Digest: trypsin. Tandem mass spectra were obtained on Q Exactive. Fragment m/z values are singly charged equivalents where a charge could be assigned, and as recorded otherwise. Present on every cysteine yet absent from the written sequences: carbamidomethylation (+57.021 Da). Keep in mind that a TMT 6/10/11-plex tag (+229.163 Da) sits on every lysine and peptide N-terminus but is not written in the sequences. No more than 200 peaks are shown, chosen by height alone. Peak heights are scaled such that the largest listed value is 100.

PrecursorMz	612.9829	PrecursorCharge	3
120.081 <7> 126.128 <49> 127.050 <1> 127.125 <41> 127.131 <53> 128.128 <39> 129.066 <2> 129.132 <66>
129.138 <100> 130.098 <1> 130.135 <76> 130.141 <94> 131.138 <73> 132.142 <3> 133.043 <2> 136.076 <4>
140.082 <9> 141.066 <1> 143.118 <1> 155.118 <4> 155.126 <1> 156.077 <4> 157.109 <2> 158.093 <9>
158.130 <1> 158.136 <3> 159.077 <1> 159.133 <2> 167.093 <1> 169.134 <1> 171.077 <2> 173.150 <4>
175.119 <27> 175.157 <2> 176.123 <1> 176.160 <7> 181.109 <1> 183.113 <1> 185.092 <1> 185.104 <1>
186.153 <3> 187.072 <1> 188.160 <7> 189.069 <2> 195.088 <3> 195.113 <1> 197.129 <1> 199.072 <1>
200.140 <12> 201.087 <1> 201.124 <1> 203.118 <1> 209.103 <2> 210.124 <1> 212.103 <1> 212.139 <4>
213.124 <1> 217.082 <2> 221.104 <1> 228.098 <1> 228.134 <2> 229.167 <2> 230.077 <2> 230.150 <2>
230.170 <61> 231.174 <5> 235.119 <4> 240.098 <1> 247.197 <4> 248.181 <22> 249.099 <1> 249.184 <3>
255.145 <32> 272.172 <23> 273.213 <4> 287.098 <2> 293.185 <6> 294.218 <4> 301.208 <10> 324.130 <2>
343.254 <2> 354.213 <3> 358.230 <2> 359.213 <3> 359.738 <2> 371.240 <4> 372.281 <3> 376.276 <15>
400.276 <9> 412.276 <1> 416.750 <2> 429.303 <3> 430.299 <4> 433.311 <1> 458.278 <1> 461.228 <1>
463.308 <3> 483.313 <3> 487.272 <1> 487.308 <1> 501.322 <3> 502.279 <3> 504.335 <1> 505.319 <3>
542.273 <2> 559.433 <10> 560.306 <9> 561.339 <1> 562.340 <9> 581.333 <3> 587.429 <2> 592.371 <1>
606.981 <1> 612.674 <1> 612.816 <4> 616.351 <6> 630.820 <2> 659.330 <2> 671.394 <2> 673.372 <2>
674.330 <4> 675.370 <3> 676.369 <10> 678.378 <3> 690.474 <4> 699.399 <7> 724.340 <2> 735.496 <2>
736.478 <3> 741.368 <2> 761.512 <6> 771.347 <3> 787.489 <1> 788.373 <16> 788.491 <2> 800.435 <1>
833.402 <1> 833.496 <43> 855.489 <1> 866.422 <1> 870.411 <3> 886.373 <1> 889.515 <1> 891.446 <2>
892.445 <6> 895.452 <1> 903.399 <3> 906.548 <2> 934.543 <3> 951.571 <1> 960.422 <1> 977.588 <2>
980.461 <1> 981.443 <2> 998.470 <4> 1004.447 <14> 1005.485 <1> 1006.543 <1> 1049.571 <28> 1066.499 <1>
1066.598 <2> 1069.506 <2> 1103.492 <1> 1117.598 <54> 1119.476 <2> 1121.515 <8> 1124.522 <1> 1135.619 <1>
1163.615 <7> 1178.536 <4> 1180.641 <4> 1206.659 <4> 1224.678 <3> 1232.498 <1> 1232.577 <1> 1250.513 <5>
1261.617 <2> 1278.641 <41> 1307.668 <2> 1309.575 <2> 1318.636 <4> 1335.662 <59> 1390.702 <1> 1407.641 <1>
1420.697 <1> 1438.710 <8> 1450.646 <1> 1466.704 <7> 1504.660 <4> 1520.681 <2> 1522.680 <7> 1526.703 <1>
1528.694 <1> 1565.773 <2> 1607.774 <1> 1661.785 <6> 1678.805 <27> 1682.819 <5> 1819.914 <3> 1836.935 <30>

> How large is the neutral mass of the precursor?
1835.927 Da, which is the difference m/z − 1.00728 multiplied by 3.

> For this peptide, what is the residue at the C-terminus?
R, that is, arginine.

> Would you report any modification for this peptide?
None.

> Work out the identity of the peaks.
126.13: reporter, 127.13: reporter, 127.13: reporter, 128.13: reporter, 129.13: reporter, 129.14: reporter, 130.14: reporter, 130.14: reporter, 131.14: reporter, 132.14: reporter isotope, 157.11: y1-H2O, 158.09: y1-NH3, 169.13: VP-CO internal, 175.12: y1, 176.12: y1 isotope, 189.07: GM internal, 197.13: VP internal, 199.07: DT-H2O internal, 217.08: DT internal, 230.08: DN internal, 230.17: whole tag, 231.17: whole tag isotope, 255.15: y2-NH3, 272.17: y2, 287.10: NDG internal, 294.22: b1^2, 354.21: y3-NH3, 359.74: b2^2, 371.24: y3, 502.28: y4, 542.27: y5-NH3, 559.43: a1, 587.43: b1, 606.98: p-H2O^3, 630.82: b7-H2O^2, 659.33: b8-H2O^2, 674.33: y6, 690.47: a2, 771.35: y7-NH3, 788.37: y7, 833.50: b3, 886.37: y8-NH3, 903.40: y8, 906.55: a4, 934.54: b4, 1004.45: y9, 1049.57: b5, 1119.48: y10, 1135.62: a6, 1163.62: b6, 1232.50: y11-H2O, 1250.51: y11, 1261.62: b7-NH3, 1278.64: b7, 1307.67: a8, 1318.64: b8-NH3, 1335.66: b8, 1438.71: a9, 1466.70: b9, 1565.77: b10, 1836.94: p

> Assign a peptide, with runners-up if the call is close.
KMDTDNDGMVPR - 99%

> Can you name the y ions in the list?
y1, y2, y3, y4, y6, y7, y8, y9, y10 and y11.

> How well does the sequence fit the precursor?
Expected m/z 612.9831; deviation -0.4 ppm.

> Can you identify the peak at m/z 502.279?
At m/z 502.279: y4, corresponding to the last 4 residues (MVPR), charge 1+.

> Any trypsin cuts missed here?
The chain stayed uncut after K1, which makes 1.